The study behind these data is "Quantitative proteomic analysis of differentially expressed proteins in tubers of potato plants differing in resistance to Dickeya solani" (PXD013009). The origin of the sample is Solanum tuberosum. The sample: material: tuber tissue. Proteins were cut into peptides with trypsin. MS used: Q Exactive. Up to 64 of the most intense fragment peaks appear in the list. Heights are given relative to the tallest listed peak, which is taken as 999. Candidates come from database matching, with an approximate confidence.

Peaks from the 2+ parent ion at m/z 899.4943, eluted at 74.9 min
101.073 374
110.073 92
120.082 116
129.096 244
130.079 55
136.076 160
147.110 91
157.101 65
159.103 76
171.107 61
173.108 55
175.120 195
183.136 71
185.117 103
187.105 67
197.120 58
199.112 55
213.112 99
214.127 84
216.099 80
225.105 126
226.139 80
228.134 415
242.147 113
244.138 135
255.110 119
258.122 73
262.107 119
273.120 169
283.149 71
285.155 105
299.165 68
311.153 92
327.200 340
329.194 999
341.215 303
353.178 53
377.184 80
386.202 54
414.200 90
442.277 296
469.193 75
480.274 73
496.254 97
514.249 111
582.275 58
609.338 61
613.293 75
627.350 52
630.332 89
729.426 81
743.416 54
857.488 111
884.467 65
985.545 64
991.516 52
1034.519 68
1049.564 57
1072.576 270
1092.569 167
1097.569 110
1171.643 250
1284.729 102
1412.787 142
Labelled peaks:
y1: 175.120
y3: 329.194
y4: 442.277
y7: 729.426
y8: 857.488
y9: 985.545
y10: 1072.576
y11: 1171.643
y12: 1284.729
y14: 1412.787
b3: 273.120
b4: 386.202
b7: 627.350
b3-18: 255.110
b6-18: 496.254
b7-18: 609.338
Sequence: GSQIGAIVSQQSTVIPGR
How sure: confident, 99%
Molecular formula: C76H132N24O26
Calculated mass: 1796.9745 Da
Matched intensity: 37%
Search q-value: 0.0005
Measured neutral mass: 1796.974 Da